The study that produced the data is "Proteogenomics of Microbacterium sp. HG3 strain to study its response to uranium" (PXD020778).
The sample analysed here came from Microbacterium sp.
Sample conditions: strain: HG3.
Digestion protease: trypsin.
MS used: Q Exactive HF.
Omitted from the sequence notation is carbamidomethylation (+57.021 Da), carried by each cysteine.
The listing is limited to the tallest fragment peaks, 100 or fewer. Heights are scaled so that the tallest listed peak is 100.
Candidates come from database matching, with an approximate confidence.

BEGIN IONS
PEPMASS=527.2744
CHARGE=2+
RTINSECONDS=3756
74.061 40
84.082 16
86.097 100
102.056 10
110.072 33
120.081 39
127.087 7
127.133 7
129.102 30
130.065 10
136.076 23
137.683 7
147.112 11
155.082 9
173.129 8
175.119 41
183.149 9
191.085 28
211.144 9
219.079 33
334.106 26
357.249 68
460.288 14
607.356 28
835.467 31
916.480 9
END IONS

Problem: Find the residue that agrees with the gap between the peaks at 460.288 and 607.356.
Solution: The two peaks differ by 147.068; this matches phenylalanine (F), residue mass 147.068.

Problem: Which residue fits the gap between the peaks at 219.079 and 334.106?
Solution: It works out to 115.027, which fits aspartate (D) (residue mass 115.027).

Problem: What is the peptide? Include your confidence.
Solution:
  M[Oxidation]ADLFTAIR	high, 99%

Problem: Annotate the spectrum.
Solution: y1 175.119, y4 460.288, y5 607.356, y7 835.467, b2 219.079, b3 334.106, b2-CH4SO 155.082, a2 191.085, immonium T 74.061, immonium L/I 86.097, immonium F 120.081